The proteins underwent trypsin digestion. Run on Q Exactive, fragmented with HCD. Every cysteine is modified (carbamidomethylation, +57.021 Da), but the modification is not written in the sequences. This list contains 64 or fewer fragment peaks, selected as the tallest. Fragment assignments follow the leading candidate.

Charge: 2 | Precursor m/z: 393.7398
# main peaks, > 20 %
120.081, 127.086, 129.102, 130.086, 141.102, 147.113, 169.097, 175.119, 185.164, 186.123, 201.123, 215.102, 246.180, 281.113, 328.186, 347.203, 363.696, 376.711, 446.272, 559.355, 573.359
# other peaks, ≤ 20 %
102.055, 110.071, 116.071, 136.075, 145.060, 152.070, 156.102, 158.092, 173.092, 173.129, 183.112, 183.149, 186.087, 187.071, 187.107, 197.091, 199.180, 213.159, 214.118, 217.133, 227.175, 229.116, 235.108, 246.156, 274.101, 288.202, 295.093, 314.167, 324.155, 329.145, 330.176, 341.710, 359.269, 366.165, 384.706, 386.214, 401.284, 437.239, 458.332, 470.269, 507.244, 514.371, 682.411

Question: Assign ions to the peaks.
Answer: 129.102: y1-H2O+, 130.086: y1-NH3+, 147.113: y1+, 186.123: a2+, 197.091: b2-NH3+, 214.118: b2+, 246.180: y2+, 314.167: int VDV, 328.186: int DVL, 329.145: b3+, 458.332: y4+, 573.359: y5+

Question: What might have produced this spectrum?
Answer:
  NVDVLVK 95%

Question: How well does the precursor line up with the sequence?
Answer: m/z (calc) = 393.7396; error = +0.4 ppm.